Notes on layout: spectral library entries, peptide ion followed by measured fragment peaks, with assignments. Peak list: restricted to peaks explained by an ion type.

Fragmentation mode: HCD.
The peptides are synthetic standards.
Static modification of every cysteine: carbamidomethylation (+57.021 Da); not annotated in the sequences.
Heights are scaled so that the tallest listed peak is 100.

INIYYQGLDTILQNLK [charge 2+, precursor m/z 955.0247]
MZ=1114.65, rel_int=100, id=y10
MZ=228.13, rel_int=81, id=b2
MZ=1405.77, rel_int=73, id=y12
MZ=341.22, rel_int=68, id=b3
MZ=1242.70, rel_int=56, id=y11
MZ=1568.83, rel_int=44, id=y13
MZ=944.54, rel_int=40, id=y8
MZ=615.38, rel_int=35, id=y5
MZ=504.28, rel_int=27, id=b4
MZ=1225.68, rel_int=22, id=y11-NH3
MZ=502.30, rel_int=22, id=y4
MZ=374.24, rel_int=21, id=y3
MZ=795.40, rel_int=21, id=b6
MZ=667.34, rel_int=19, id=b5
MZ=1057.62, rel_int=17, id=y9
MZ=476.29, rel_int=16, id=a4
MZ=829.51, rel_int=16, id=y7
MZ=391.20, rel_int=16, id=int. NIY
MZ=554.26, rel_int=15, id=int. NIYY
MZ=946.52, rel_int=15, id=precursor-NH3 2+
MZ=841.46, rel_int=13, id=y14 2+
MZ=728.47, rel_int=10, id=y6
MZ=784.92, rel_int=10, id=y13 2+
MZ=639.35, rel_int=10, id=a5
MZ=946.02, rel_int=9, id=precursor-H2O 2+
MZ=703.39, rel_int=9, id=y12 2+
MZ=965.51, rel_int=8, id=b8
MZ=852.42, rel_int=8, id=b7
MZ=650.32, rel_int=8, id=b5-NH3
MZ=260.20, rel_int=7, id=y2
MZ=147.11, rel_int=6, id=y1
MZ=778.38, rel_int=6, id=b6-NH3
MZ=1681.92, rel_int=6, id=y14
MZ=277.15, rel_int=6, id=int. IY
MZ=455.19, rel_int=5, id=int. YYQ
MZ=440.22, rel_int=5, id=int. IYY
MZ=313.22, rel_int=5, id=a3
MZ=1294.66, rel_int=4, id=b11
MZ=1181.58, rel_int=4, id=b10
MZ=948.48, rel_int=4, id=b8-NH3
MZ=327.13, rel_int=4, id=int. YY
MZ=1224.70, rel_int=4, id=y11-H2O
MZ=1276.66, rel_int=4, id=b11-H2O
MZ=487.25, rel_int=4, id=b4-NH3
MZ=200.14, rel_int=4, id=a2
MZ=1080.54, rel_int=4, id=b9
MZ=136.08, rel_int=4, id=immonium Y
MZ=568.28, rel_int=4, id=int. IYYQ
MZ=1551.81, rel_int=3, id=y13-NH3
MZ=767.41, rel_int=3, id=a6
MZ=1163.57, rel_int=3, id=b10-H2O
MZ=832.95, rel_int=3, id=y14-NH3 2+
MZ=485.27, rel_int=3, id=y4-NH3
MZ=621.86, rel_int=3, id=y11 2+
MZ=835.40, rel_int=3, id=b7-NH3
MZ=937.52, rel_int=3, id=a8
MZ=249.16, rel_int=3, id=int. IY-CO
MZ=1407.75, rel_int=3, id=b12
MZ=211.11, rel_int=3, id=b2-NH3
MZ=898.49, rel_int=3, id=y15 2+
MZ=292.13, rel_int=3, id=int. YQ
MZ=1388.75, rel_int=3, id=y12-NH3
MZ=1096.64, rel_int=3, id=y10-H2O
MZ=776.40, rel_int=2, id=y13-NH3 2+
MZ=1097.62, rel_int=2, id=y10-NH3
MZ=357.21, rel_int=2, id=y3-NH3
MZ=1535.81, rel_int=2, id=b13
MZ=484.29, rel_int=2, id=y4-H2O
MZ=299.14, rel_int=2, id=int. YY-CO
MZ=598.36, rel_int=2, id=y5-NH3
MZ=694.88, rel_int=2, id=y12-NH3 2+
MZ=824.43, rel_int=2, id=a7
MZ=1387.76, rel_int=2, id=y12-H2O
MZ=469.28, rel_int=2, id=int. ILQN
MZ=356.19, rel_int=2, id=int. LQN
MZ=1649.86, rel_int=2, id=b14
MZ=1762.94, rel_int=2, id=b15
Assignment confidence: 0.99